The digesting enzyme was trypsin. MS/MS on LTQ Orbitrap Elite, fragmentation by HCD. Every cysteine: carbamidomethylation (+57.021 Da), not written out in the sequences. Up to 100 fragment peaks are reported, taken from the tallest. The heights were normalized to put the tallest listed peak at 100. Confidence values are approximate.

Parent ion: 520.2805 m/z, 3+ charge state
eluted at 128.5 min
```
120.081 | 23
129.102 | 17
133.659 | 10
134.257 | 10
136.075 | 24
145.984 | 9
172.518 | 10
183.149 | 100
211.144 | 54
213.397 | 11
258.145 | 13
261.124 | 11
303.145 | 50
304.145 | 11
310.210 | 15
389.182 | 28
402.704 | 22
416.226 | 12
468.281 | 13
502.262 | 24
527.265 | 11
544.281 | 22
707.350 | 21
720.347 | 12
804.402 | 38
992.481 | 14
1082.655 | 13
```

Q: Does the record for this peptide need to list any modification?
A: Nope.

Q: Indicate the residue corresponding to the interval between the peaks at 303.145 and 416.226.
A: The gap equals 113.081 and corresponds to leucine or isoleucine (L/I), which has a residue mass of 113.084.

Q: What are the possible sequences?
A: SGIPIVTSPYQIHF (0.99)

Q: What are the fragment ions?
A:
120.08 → F immonium
136.08 → Y immonium
183.15 → internal IP-CO
211.14 → internal IP
258.15 → b(3)+
261.12 → internal PY
303.15 → y(2)+
310.21 → internal PIV
389.18 → internal PYQ
402.70 → y(6)++
416.23 → y(3)+
468.28 → b(5)+
502.26 → internal PYQI
527.27 → y(4)-NH3+
707.35 → y(5)+
804.40 → y(6)+
992.48 → y(8)+

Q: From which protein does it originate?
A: Complement C3 (C3, P01024), residues 344 to 357.

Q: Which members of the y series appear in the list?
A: y2, y3, y5, y6 and y8.

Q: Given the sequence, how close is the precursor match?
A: The error is +0.3 ppm, given a calculated m/z of 520.2803.